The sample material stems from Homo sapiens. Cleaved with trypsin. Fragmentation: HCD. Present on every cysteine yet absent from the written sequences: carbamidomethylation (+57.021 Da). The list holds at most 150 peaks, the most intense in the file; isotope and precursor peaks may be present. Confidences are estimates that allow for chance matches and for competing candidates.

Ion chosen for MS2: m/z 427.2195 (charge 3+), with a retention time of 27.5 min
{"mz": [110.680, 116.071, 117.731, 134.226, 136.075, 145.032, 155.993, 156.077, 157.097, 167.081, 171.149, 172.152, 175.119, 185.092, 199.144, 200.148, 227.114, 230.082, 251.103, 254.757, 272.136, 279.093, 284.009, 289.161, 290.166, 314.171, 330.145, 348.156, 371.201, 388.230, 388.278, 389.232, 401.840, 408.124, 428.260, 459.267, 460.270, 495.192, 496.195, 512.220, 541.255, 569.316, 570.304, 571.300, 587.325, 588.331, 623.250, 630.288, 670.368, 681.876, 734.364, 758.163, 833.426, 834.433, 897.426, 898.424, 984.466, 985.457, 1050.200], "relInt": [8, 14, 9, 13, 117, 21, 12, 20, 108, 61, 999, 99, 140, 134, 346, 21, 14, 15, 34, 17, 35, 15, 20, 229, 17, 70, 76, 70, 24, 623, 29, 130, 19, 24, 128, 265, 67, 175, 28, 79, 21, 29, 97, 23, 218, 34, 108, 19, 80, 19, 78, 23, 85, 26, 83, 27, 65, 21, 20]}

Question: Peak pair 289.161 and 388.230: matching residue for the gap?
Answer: Subtraction gives 99.069, which matches the residue mass of valine (V) (99.068).

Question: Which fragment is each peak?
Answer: 136.075 immonium Y, 157.097 int(PS-CO), 167.081 int(PS-H2O), 171.149 a2, 172.152 a2 13C, 175.119 y1, 185.092 int(PS), 199.144 b2, 200.148 b2 13C, 251.103 int(SY), 272.136 y2-NH3, 289.161 y2, 290.166 y2 13C, 330.145 int(PSY-H2O), 348.156 int(PSY), 371.201 y3-NH3, 388.230 y3, 389.232 y3 13C, 459.267 y4, 460.270 y4 13C, 495.192 int(PSYM(ox)), 496.195 int(PSYM(ox)) 13C, 541.255 y9²⁺, 570.304 y5-NH3, 587.325 y5, 588.331 y5 13C, 623.250 int(PSYM(ox)Q), 734.364 y6, 833.426 y7-CH4SO, 834.433 y7-CH4SO 13C, 897.426 y7, 898.424 y7 13C

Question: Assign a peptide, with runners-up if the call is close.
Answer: {"VVPSYM(ox)QAVNR": "high"}

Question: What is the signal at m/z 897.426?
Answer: At m/z 897.426: y7, corresponding to the last 7 residues (YMQAVNR), charge 1+.

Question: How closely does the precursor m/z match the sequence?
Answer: The mass error is -1.9 ppm, as the calculated m/z is 427.2203.

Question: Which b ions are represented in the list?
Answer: b2.